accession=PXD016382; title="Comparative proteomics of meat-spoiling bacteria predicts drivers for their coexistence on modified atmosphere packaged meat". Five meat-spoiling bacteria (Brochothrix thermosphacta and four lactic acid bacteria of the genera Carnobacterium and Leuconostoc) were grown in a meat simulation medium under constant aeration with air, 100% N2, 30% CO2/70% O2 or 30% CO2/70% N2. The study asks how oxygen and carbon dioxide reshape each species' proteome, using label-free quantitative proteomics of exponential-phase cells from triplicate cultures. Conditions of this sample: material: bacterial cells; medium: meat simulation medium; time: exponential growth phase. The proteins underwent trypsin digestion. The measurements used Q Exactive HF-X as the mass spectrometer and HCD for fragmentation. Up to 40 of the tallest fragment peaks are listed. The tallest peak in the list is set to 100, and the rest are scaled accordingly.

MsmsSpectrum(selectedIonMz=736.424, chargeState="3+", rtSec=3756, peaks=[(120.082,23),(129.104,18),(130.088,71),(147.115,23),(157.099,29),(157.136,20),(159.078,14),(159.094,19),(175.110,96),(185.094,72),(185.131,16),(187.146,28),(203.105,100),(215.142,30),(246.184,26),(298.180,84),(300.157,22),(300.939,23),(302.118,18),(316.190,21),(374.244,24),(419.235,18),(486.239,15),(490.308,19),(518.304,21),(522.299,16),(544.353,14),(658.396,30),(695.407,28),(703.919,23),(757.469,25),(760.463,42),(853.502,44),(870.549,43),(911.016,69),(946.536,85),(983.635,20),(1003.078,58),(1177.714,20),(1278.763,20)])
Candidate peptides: {"TTLADWLQTGHILVNGIQVK": "99%"}
Molecular formula: C100H163N27O29; Calculated mass: 2206.2110 Da; Share of listed intensity explained: 89%; Cleavages seen: 16 of 19; Measured neutral mass: 2206.250 Da; Order not shown by the fragments: G10-H11, G16-I17
Labelled peaks: 129.10 = y1-H2O, 130.09 = y1-NH3, 147.12 = y1, 157.14 = internal-LA-CO, 159.08 = internal-TG, 159.09 = immonium W, 175.11 = a2, 185.09 = b2-H2O, 185.13 = internal-LA, 187.15 = internal-TL-CO, 203.11 = b2, 215.14 = internal-TL, 246.18 = y2, 298.18 = b3-H2O, 300.16 = internal-LAD, 302.12 = internal-DW, 316.19 = b3, 374.24 = y3, 486.24 = internal-LADW, 544.35 = y5, 658.40 = y6, 695.41 = y13-NH3^2, 703.92 = y13^2, 757.47 = y7, 760.46 = y14^2, 853.50 = y15^2, 870.55 = y8, 911.02 = y16^2, 946.54 = y17^2, 983.64 = y9, 1003.08 = y18^2, 1177.71 = y11, 1278.76 = y12